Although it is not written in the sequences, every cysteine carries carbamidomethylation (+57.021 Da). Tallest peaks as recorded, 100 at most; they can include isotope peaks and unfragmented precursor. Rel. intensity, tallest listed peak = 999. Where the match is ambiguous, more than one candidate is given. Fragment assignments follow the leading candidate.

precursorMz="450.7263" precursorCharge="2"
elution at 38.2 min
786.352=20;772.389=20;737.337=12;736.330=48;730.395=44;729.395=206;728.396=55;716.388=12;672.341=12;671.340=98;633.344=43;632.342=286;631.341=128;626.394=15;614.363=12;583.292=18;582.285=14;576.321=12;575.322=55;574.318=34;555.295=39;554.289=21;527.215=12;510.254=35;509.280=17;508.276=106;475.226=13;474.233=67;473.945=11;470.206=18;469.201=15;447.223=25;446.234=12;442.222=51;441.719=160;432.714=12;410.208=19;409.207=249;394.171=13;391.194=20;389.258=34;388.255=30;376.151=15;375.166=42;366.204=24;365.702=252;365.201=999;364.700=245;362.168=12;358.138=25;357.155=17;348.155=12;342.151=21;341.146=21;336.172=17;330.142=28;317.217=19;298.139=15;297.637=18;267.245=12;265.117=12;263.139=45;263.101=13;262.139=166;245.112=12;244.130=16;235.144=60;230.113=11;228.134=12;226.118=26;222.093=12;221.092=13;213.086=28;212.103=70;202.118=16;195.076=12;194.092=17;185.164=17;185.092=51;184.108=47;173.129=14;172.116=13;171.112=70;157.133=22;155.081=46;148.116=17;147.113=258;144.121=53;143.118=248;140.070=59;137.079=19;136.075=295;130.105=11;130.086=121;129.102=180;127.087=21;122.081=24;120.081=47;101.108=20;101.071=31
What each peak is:
147.113	y1
262.139	y2
409.207	y3
508.276	y4
671.340	y5
336.172	y5++
772.389	y6
230.113	b2
129.102	y1-H2O
130.086	y1-NH3
244.130	y2-H2O
245.112	y2-NH3
391.194	y3-H2O
212.103	b2-H2O
213.086	b2-NH3
375.166	b3-H2O
376.151	b3-NH3
474.233	b4-H2O
736.330	b6-H2O
101.071	a1
202.118	a2
441.719	parent-H2O++
362.168	int(VFD)
410.208	int(YVF)
101.108	immonium K
120.081	immonium F
136.075	immonium Y
130.105	y1-H2O isotope
137.079	immonium Y isotope
148.116	y1 isotope
442.222	parent-H2O++ isotope
509.280	y4 isotope
672.341	y5 isotope
737.337	b6-H2O isotope
Suggested sequence: QTYVFDK (secure)
Modified residues: none
Theoretical neutral mass: 899.4389 Da
Precursor mass error: -0.9 ppm
Cleavages seen: 6 of 6
Source protein: thioredoxin-dependent peroxiredoxin (AXG93_4368s2330, A0A176VZF9)
Location: 182-188

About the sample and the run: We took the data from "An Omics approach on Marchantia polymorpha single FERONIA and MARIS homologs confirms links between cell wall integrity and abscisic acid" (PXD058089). Sample species: Marchantia polymorpha. Experimental condition: run type: fraction series; material: thallus with rhizoids; pooled conditions: Tak-1, Tak-2, Mpfer-1, Mpmri-1; extract: strong cation exchange fractionation; fraction: SCX fraction 5. Digestion was done with trypsin. MS instrument: Q Exactive Plus | fragmentation: HCD.